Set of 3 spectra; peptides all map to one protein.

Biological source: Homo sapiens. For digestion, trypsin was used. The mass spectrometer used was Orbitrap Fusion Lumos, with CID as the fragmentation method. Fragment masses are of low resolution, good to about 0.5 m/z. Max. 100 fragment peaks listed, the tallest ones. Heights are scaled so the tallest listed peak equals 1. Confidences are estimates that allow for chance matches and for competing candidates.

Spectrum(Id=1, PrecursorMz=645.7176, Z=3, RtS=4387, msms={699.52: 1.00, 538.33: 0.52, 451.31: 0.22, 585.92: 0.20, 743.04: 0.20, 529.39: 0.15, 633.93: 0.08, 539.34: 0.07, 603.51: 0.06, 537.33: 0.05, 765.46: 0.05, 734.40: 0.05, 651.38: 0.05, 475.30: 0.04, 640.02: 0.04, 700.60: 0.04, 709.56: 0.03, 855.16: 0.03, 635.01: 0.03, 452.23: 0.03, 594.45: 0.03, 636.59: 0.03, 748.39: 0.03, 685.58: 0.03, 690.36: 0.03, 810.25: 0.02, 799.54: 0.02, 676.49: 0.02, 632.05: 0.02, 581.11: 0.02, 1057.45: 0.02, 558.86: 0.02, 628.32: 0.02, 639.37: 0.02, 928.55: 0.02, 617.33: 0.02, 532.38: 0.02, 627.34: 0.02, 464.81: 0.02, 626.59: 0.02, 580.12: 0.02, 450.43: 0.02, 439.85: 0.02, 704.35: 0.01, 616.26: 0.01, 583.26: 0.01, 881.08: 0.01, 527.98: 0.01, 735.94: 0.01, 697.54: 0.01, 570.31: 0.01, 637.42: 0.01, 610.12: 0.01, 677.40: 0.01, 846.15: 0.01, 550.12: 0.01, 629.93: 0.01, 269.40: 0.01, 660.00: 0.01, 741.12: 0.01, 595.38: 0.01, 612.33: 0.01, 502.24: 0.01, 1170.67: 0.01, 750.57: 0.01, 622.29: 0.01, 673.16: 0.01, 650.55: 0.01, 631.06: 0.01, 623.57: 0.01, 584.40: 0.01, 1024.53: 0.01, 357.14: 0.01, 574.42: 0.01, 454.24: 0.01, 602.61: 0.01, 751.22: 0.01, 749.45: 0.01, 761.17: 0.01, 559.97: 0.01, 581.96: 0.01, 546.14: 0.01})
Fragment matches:
451.31: y1+ +K[+304.2071]
538.33: y2+ +S
651.38: y3+ +I
765.46: y4+ +N
475.30: b2+ +[+304.2071]-AV
799.54: b5+ +PNL
1057.45: b7+ +EE
529.39: b7++
585.92: b8++ +L
699.52: b10++ +NI
743.04: b11++ +S
748.39: y4-NH3+
633.93: b9-H2O++
690.36: b10-H2O++
452.23: y1+ isotope
539.34: y2+ isotope
749.45: y4-NH3+ isotope
Best hit: [+304.2071]-AVPNLEELNISK[+304.2071]
ID confidence: high

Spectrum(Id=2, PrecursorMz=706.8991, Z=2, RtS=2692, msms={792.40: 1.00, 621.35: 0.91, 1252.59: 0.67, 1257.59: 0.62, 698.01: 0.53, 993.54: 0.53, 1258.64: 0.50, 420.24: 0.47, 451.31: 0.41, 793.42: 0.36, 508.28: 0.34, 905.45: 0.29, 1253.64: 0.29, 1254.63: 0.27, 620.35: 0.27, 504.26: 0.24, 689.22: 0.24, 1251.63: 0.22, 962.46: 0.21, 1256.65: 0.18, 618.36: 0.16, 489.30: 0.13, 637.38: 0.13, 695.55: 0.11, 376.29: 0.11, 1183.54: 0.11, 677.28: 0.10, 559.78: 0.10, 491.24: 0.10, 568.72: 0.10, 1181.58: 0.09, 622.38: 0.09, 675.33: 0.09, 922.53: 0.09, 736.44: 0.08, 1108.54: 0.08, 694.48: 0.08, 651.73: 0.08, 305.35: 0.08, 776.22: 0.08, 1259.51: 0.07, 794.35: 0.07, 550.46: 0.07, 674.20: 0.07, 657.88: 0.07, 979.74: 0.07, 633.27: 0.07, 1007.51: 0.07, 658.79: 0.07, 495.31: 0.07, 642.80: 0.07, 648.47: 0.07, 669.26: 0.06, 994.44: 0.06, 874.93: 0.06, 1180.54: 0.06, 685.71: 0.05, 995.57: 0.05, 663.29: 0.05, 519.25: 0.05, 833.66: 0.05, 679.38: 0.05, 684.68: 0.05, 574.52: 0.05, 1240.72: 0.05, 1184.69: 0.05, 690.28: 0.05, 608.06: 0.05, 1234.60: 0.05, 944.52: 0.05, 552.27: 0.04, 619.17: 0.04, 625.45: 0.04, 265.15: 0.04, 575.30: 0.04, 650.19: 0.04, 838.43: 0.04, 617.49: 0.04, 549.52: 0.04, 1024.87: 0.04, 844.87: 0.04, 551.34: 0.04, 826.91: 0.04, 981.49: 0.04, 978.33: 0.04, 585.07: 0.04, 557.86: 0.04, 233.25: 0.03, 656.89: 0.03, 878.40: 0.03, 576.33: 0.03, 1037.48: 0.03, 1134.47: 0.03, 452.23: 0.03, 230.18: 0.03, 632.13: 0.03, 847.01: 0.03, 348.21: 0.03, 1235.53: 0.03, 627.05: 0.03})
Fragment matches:
451.31: y1+ +K[+304.2071]
508.28: y2+ +G
621.35: y3+ +I
736.44: y4+ +D
793.42: y5+ +G
922.53: y6+ +E
993.54: y7+ +A
420.24: b1+ +[+304.2071]-D
491.24: b2+ +A
620.35: b3+ +E
677.28: b4+ +G
792.40: b5+ +D
905.45: b6+ +I
962.46: b7+ +G
944.52: b7-H2O+
698.01: parent-H2O++
452.23: y1+ isotope
622.38: y3+ isotope
794.35: y5+ isotope
994.44: y7+ isotope
Best hit: [+304.2071]-DAEGDIGK[+304.2071]
ID confidence: high

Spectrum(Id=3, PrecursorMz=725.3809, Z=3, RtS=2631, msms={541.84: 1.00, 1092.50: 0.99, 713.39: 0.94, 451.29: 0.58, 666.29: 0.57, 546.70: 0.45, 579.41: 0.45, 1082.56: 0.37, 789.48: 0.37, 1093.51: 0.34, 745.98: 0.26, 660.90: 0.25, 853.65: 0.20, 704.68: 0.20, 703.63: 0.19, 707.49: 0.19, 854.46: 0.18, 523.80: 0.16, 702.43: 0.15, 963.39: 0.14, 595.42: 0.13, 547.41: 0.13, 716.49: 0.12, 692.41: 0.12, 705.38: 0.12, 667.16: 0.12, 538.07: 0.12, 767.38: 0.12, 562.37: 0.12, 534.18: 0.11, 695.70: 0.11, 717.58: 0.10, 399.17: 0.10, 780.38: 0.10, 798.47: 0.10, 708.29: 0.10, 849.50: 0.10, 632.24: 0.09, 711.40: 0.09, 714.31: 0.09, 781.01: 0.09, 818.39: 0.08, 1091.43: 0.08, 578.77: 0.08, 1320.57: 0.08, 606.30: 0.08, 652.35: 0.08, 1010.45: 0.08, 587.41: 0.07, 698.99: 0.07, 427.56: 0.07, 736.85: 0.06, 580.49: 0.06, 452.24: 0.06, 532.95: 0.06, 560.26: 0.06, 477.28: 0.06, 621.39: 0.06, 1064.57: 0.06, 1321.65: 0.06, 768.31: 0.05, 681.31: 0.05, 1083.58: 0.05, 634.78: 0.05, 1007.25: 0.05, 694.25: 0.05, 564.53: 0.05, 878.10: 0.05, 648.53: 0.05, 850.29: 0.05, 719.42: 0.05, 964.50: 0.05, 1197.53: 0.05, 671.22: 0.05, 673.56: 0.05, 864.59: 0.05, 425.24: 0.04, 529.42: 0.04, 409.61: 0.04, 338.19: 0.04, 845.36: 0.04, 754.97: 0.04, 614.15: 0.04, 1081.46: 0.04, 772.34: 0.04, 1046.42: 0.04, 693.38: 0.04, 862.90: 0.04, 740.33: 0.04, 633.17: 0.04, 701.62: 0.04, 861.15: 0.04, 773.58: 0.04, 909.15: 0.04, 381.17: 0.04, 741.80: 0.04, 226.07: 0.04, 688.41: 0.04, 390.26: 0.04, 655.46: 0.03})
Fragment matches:
451.29: y1+ +K[+304.2071]
579.41: y2+ +Q
666.29: y3+ +S
767.38: y4+ +T
854.46: y5+ +S
1082.56: y7+ +PM
541.84: y7++
606.30: y8++ +E
534.18: b3+ +[+304.2071]-SAA
621.39: b4+ +S
849.50: b6+ +VE
963.39: b7+ +N
1092.50: b8+ +E
546.70: b8++
595.42: b9++ +P
1320.57: b10+ +M
660.90: b10++
704.68: b11++ +S
754.97: b12++ +T
798.47: b13++ +S
562.37: y2-NH3+
702.43: b5-H2O+
745.98: b12-H2O++
789.48: b13-H2O++
853.65: b14-H2O++
692.41: a5+
452.24: y1+ isotope
580.49: y2+ isotope
667.16: y3+ isotope
964.50: b7+ isotope
1083.58: y7+ isotope
1093.51: b8+ isotope
1321.65: b10+ isotope
Best hit: [+304.2071]-SAASVENEPMSTSQK[+304.2071]
ID confidence: high

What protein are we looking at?
Very large A-kinase anchor protein (CRYBG3, Q68DQ2).